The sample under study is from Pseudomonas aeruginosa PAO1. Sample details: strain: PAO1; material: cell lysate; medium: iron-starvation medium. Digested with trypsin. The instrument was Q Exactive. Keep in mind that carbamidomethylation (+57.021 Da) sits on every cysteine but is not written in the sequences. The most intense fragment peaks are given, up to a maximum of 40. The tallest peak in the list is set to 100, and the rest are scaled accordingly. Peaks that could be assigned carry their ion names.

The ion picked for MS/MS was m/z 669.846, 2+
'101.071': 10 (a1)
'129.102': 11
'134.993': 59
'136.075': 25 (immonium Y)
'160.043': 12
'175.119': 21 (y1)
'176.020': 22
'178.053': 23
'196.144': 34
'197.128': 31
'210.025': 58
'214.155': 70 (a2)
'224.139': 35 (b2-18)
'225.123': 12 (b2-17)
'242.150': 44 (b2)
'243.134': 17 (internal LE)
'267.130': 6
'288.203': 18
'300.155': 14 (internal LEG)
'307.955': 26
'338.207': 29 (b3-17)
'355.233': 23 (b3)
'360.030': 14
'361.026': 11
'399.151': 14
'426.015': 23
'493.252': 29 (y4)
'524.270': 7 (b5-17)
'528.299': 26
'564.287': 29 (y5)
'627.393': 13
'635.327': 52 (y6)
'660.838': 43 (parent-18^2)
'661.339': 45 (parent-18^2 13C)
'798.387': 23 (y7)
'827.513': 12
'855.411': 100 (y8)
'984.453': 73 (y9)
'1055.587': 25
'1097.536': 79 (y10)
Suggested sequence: QLLEGYAAGFNR (confidence 99%)
PTMs: none; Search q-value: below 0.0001; Protein: Acyl-homoserine lactone acylase PvdQ (pvdQ, Q9I194); Protein positions: 125-136; Protein's organism: Pseudomonas aeruginosa; Neutral mass: 1337.677 Da; Stretches of unproven order: Q1-L2, G9-N11